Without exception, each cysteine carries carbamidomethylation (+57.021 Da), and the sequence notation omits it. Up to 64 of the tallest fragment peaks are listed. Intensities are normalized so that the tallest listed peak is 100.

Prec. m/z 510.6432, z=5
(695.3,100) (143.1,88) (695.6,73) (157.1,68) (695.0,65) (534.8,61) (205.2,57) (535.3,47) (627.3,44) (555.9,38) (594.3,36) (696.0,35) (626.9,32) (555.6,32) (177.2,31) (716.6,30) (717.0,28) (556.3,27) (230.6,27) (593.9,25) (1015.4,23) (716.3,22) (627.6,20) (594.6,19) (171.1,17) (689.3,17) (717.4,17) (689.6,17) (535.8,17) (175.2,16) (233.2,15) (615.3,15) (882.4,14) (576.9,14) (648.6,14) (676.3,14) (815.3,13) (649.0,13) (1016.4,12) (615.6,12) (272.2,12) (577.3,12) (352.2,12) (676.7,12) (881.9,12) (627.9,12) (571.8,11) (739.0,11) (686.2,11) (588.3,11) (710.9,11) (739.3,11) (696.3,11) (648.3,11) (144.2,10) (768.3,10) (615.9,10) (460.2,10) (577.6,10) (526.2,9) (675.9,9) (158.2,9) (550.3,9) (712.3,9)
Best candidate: GITMGFVDLM(ox)REDHVEQDRER (highly likely, 90%) / GITM(ox)GFVDLMREDHVEQDRER (less likely, 10%)
Mods: oxidation on M10; Chemical formula: C105H169N33O37S2; Theoretical neutral mass: 2548.1799 Da; Mass error: -0.1 ppm; Matched intensity: 21%; Precursor neutral mass: 2548.180 Da
Peak labels (best match): a2 = 143.1 | y1-18 = 157.1 | b2 = 171.1 | y1 = 175.2 | b3 = 272.2 | y5^2 = 352.2 | y3 or b5 = 460.2 | y8^2 = 534.8 | y17^3 = 716.6

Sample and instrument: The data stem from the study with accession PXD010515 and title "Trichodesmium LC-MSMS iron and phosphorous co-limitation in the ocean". The sample was taken from Trichodesmium erythraeum IMS101. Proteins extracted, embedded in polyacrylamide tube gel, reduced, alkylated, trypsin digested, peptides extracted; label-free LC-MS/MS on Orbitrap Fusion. Sample details: strain: IMS101. Protease used: trypsin. Instrument used: Orbitrap Fusion. Fragment tolerance: 0.5 m/z.